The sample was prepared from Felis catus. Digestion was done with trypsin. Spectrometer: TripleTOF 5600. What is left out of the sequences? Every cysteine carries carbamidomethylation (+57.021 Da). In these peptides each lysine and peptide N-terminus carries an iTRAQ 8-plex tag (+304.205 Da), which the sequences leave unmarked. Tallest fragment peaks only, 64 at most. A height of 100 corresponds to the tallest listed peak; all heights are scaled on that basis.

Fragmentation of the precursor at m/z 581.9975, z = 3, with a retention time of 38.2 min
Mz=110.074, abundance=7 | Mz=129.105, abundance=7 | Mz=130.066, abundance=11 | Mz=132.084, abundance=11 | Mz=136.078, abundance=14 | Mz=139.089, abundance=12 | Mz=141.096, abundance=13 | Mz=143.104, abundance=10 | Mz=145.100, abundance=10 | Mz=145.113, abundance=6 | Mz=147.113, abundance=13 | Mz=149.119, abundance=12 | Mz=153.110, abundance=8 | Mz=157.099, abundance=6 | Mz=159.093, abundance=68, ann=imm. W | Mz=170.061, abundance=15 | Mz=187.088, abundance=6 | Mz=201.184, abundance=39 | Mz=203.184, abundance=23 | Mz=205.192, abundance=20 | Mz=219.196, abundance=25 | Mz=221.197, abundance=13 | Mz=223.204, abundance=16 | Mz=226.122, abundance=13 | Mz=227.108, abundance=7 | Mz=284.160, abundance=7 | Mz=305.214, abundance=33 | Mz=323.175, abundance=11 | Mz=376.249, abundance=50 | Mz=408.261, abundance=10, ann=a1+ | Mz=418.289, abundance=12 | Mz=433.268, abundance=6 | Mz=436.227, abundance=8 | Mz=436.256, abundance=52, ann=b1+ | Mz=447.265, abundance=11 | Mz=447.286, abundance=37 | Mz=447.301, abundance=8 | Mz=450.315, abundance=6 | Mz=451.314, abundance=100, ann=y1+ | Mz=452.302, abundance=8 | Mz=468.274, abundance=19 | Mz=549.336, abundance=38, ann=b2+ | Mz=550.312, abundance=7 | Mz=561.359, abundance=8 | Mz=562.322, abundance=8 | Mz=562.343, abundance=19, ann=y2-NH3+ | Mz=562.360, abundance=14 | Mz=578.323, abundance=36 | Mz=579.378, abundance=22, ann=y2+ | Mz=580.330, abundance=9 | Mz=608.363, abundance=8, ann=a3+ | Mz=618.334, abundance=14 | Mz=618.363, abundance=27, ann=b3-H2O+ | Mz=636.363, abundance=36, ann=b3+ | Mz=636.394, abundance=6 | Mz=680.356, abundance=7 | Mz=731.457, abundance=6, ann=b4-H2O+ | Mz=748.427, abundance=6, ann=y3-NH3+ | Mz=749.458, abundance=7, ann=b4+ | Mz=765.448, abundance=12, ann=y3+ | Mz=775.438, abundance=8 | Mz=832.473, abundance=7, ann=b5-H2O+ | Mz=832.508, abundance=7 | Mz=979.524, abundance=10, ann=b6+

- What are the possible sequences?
  MISITEWQK, confident